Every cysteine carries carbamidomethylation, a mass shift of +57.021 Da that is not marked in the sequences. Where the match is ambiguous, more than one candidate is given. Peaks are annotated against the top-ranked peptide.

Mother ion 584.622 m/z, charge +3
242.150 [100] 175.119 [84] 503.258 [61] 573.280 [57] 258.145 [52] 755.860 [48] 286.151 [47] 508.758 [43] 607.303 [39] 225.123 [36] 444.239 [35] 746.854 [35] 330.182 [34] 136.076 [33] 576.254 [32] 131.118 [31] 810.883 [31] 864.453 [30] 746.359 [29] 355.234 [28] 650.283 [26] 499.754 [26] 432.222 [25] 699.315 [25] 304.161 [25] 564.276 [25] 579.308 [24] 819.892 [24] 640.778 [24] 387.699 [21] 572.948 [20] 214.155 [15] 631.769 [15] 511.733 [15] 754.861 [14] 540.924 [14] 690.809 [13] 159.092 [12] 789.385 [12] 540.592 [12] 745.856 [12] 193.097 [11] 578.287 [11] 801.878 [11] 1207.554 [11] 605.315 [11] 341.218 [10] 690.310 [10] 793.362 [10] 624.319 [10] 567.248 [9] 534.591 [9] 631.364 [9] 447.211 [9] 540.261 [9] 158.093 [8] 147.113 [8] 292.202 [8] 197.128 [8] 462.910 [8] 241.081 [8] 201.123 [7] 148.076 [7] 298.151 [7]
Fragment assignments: y1-NH3 at 158.093, y1 at 175.119, a2 at 214.155, b2-NH3 at 225.123, b2 at 242.150, y2-H2O at 286.151, y2 at 304.161, y5^2 at 330.182, internal-QLV at 341.218, b3 at 355.234, y6^2 at 387.699, y3 at 432.222, y7^2 at 444.239, y8-H2O^2 at 499.754, y4 at 503.258, y8^2 at 508.758, y9-H2O^2 at 564.276, y9^2 at 573.280, a5 at 579.308, b5 at 607.303, y10-H2O^2 at 640.778, y11-H2O^2 at 690.310, y11-NH3^2 at 690.809, y11^2 at 699.315, y12-H2O^2 at 746.854, y12^2 at 755.860, y13-H2O^2 at 810.883, y13^2 at 819.892
First choice: IQLVEEELDRAQER, carrying an aluminium ion in place of three protons (+23.958 Da) at an undetermined site
Reliability: 90%
Close rivals: -
Precursor neutral mass: 1750.844 Da

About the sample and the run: The material is from Mus musculus. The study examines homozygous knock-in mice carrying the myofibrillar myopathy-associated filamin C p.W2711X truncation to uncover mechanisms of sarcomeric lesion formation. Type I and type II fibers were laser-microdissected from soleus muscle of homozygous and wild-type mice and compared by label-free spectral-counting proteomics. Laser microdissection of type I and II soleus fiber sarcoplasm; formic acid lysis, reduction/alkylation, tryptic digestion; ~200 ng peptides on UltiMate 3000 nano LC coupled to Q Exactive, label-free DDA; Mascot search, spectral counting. Recorded for this sample: material: soleus muscle fiber sarcoplasm, laser-microdissected; extract: tryptic digest. Digestion: trypsin. Instrument | Q Exactive.